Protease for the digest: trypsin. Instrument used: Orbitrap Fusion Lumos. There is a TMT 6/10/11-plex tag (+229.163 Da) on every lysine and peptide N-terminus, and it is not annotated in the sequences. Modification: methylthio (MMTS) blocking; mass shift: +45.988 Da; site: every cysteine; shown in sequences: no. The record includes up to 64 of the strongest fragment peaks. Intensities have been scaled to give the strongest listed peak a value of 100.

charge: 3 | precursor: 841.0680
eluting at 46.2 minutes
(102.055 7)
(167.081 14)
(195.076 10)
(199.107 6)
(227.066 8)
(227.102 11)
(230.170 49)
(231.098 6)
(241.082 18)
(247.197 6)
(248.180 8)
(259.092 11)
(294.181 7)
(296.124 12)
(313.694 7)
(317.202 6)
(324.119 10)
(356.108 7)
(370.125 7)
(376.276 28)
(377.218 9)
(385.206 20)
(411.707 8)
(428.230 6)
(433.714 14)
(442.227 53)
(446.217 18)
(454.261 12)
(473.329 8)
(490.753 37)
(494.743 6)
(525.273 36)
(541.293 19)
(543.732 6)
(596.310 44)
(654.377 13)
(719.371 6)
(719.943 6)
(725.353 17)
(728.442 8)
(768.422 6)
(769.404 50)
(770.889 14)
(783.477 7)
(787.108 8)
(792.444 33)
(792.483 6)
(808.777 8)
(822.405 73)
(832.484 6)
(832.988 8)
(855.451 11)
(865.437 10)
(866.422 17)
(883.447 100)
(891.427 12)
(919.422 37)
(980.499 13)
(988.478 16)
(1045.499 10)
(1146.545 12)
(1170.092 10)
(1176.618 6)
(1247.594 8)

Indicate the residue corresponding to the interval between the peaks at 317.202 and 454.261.
The gap equals 137.059 and corresponds to histidine (H), which has a residue mass of 137.059.

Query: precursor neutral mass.
The calculation (m/z − 1.00728) × 3 returns 2520.182 Da.

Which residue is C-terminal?
K (lysine).

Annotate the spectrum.
mz,ion
376.276,y1 +K
525.273,y2 +C
596.310,y3 +A
725.353,y4 +E
822.405,y5 +P
411.707,y5 2+
543.732,y7 2+ +PS(ph)
317.202,b1 +S
454.261,b2 +H
541.293,b3 +S
654.377,b4 +L
769.404,b5 +D
385.206,b5 2+
883.447,b6 +N
442.227,b6 2+
980.499,b7 +P
490.753,b7 2+
1176.618,b9 +PV
891.427,y6-H3PO4
446.217,y6-H3PO4 2+
988.478,y7-H3PO4
494.743,y7-H3PO4 2+
1045.499,y8-H3PO4
1146.545,y9-H3PO4
1247.594,y10-H3PO4
770.889,y13-H3PO4 2+
865.437,b6-H2O
866.422,b6-NH3
433.714,b6-NH3 2+
855.451,a6
199.107,int. PE-CO
227.102,int. PE
294.181,int. PPV
102.055,E immonium
230.170,cleaved tag

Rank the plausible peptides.
1. SHSLDNPPVTTGPS(ph)PEACK [99%]

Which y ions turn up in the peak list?
y1, y2, y3, y4, y5 and y7.

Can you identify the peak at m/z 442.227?
The ion b6 2+ gives the peak at m/z 442.227; it corresponds to the first 6 residues (SHSLDN), charge 2+.

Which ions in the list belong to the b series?
b1, b2, b3, b4, b5, b6, b7 and b9.

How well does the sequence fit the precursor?
A theoretical m/z of 841.0671 puts the error at +1.0 ppm.